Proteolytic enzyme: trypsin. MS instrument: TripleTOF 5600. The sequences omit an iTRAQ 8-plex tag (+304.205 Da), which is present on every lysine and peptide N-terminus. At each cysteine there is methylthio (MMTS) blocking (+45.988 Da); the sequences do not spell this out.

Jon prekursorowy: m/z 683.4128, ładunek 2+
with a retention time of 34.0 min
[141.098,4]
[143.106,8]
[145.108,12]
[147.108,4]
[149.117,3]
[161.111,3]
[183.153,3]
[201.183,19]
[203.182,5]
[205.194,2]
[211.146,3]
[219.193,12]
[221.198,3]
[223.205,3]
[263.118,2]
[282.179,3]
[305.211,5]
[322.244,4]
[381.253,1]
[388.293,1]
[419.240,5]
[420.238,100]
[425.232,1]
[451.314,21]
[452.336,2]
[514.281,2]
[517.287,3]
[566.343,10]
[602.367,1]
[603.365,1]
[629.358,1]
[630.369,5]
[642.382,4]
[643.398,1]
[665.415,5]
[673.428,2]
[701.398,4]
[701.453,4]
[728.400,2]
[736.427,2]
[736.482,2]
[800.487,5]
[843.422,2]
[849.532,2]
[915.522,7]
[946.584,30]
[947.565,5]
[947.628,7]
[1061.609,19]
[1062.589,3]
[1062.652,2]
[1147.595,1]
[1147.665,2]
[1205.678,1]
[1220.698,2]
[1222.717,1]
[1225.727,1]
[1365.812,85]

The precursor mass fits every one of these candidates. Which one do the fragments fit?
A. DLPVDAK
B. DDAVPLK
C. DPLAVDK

The answer is C. Matched b and y ions: 5 for A, 4 for B and 10 for C.

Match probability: 0.99
Assignments:
b(1): 420.238
precursor: 1365.812
y(6): 946.584
y(1): 451.314
y(2): 566.343
b(6): 915.522
intact tag: 305.211
y(3): 665.415
b(3): 630.369
b(5): 800.487
b(2): 517.287
PLA internal: 282.179
y(5): 849.532